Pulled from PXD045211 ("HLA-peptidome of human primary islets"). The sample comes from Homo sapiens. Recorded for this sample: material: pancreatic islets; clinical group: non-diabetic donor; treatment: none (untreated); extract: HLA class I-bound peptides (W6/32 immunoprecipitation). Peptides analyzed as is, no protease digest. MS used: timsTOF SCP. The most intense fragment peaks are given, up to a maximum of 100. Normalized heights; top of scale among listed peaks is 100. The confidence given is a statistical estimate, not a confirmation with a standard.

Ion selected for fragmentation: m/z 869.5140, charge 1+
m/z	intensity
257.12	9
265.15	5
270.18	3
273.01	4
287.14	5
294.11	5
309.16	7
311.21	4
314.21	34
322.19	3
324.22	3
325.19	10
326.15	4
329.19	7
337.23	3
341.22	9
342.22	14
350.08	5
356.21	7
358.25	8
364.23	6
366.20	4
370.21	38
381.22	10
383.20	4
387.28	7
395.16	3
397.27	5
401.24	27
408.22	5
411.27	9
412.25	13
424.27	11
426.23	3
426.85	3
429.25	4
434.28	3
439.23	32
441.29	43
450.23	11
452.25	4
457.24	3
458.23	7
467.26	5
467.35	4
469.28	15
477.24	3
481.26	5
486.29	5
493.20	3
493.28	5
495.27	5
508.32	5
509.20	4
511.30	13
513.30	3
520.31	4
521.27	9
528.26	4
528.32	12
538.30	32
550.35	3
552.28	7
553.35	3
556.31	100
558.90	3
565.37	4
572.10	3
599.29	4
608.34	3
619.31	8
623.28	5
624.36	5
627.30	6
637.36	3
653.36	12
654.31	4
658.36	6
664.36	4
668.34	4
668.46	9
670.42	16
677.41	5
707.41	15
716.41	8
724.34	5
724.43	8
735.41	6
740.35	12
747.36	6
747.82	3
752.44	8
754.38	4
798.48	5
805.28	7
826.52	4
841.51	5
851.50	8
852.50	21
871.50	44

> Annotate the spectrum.
b_6 556.31 | a_5 441.29 | b_4 370.21 | y_3 314.21 | b_6-H2O 538.30 | y_4 401.24 | precursor-NH3 852.50 | y_7 670.42 | b_5 469.28 | a_4 342.22 | b_7 653.36 | a_6 528.32 | b_3 257.12 | a_8 724.43 | precursor-H2O 851.50 | b_8 752.44 | b_8-NH3 735.41 | y_8 798.48 | b_5-NH3 452.25 | internal GLV 270.18

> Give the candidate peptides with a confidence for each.
#1 AQGLVSPVV (prob. 99%)

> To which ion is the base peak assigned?
m/z 556.31 represents b_6, namely the first 6 residues (AQGLVS), charge 1+.

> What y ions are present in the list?
y3, y4, y7 and y8.

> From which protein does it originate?
UNC5C-like protein (UNC5CL, Q8IV45), residues 156 to 164.

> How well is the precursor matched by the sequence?
Calculated m/z: 869.5091; error: +5.6 ppm.